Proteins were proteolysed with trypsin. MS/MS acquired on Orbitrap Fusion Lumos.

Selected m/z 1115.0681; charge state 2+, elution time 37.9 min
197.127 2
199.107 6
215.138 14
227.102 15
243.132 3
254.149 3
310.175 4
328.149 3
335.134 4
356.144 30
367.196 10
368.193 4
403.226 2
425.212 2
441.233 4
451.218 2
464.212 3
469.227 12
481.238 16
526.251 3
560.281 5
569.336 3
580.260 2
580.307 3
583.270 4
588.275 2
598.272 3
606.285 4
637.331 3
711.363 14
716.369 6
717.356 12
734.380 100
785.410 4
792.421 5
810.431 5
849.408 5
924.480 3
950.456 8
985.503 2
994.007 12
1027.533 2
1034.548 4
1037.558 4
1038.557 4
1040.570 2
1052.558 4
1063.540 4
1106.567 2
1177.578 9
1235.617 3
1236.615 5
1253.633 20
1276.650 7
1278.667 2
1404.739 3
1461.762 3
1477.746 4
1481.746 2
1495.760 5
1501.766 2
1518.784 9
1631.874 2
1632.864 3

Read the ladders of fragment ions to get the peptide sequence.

The uncharged mass of the precursor at m/z 1115.0681 (2+) is 2228.122 Da.

y series (read from the C-terminus; start 19.018, water plus a proton):
y2 310.175: +291.157 = tentatively K + Y, order unknown
y3 367.196: +57.021 = G
y4 481.238: +114.042 = N
y5 580.307: +99.069 = V
y6 637.331: +57.024 = G
y7 734.380: +97.049 = P
y8 849.408: +115.028 = D
y9 950.456: +101.048 = T
y10 1063.540: +113.084 = L/I
y11 1177.578: +114.038 = N
y12 1276.650: +99.072 = V
y13 1404.739: +128.089 = K
y14 1461.762: +57.023 = G
y15 1518.784: +57.022 = G
y16 1631.874: +113.090 = L/I
From the final y ion to the full peptide (MH+): 597.25 = a stretch of undetermined residues

We read the b series from the N-terminus, starting from a proton (1.007):
b2 243.132: +242.125 = tentatively E + L/I, or K + N, order unknown
b4 469.227: +226.095 = tentatively E + P, order unknown
b5 598.272: +129.045 = E
b? 1052.558: +454.286 = a stretch of undetermined residues
b? 1495.760: +443.202 = a stretch of undetermined residues

From these steps alone: {242.125}{226.095}ELGGKVNLTDPGVNG{291.157}. Each L may be isoleucine.

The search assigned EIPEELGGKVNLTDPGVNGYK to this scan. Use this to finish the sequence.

- EI: calculated 242.127, observed 242.125
- PE: calculated 226.095, observed 226.095
- YK: calculated 291.158, observed 291.157
The peptide's calculated mass is 2228.132 Da.

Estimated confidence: 99%
Fragment ions:
int(PE-28): 199.107
a_2: 215.138
int(PE): 227.102
b_2: 243.132
int(PGV): 254.149
y_2: 310.175
int(NGY): 335.134
int(PEE): 356.144
y_3: 367.196
int(PGVN): 368.193
int(PGVNG): 425.212
a_4: 441.233
b_4-18: 451.218
y_4-17: 464.212
b_4: 469.227
y_4: 481.238
int(PEELG): 526.251
b_5-18: 580.260
y_5: 580.307
int(PEELGG): 583.270
int(PGVNGY): 588.275
b_5: 598.272
y_6: 637.331
y_7-17: 717.356
y_7: 734.380
y_8: 849.408
y_9: 950.456
y_19^2+: 994.007
b_10-18: 1034.548
b_10: 1052.558
y_10: 1063.540
prec-17^2+: 1106.567
y_11: 1177.578
y_12: 1276.650
y_13: 1404.739
y_14: 1461.762
b_14-18: 1477.746
b_14: 1495.760
y_15-17: 1501.766
y_15: 1518.784
y_16: 1631.874
y_16 M+1: 1632.864